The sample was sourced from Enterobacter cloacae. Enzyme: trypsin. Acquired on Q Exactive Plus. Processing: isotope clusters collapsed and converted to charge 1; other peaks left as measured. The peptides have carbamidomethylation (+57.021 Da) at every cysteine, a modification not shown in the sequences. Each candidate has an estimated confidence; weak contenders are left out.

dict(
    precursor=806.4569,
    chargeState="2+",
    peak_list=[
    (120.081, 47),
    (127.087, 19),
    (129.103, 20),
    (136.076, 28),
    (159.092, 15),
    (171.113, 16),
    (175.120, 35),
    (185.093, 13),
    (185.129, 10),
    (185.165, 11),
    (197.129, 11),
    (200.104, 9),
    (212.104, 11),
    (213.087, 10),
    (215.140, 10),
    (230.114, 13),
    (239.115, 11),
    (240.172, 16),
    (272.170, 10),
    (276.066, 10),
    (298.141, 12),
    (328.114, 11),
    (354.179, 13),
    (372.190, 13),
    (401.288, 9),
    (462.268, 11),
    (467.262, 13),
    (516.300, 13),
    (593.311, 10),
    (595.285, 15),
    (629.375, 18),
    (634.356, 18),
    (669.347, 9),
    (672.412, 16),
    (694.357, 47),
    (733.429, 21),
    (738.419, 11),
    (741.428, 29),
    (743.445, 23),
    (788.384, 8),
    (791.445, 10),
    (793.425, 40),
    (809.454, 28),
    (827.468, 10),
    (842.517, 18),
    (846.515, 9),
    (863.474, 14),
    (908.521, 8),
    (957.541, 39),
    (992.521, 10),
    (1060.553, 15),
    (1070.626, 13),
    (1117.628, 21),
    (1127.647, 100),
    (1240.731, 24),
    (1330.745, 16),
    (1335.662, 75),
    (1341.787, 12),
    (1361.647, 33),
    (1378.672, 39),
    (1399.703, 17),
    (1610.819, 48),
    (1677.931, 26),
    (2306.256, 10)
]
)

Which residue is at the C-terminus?
R = arginine.

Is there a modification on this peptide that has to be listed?
No, nothing to report.

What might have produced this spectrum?
1) AAQTLGLDVAGVDLLR	high

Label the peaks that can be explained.
y1 175.120; b4-H2O 354.179; b4 372.190; y3 401.288; b5-H2O 467.262; y6 672.412; y7 743.445; y8 842.517; y9 957.541; y10 1070.626; y11 1127.647; y12 1240.731; y13 1341.787

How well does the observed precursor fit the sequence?
Calc. m/z 806.4569, error 0.0 ppm.

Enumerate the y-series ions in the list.
y1, y3, y6, y7, y8, y9, y10, y11, y12 and y13.

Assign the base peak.
The annotation at m/z 1127.647 is y11, which stands for the last 11 residues (GLDVAGVDLLR), charge 1+.

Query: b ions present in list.
b4.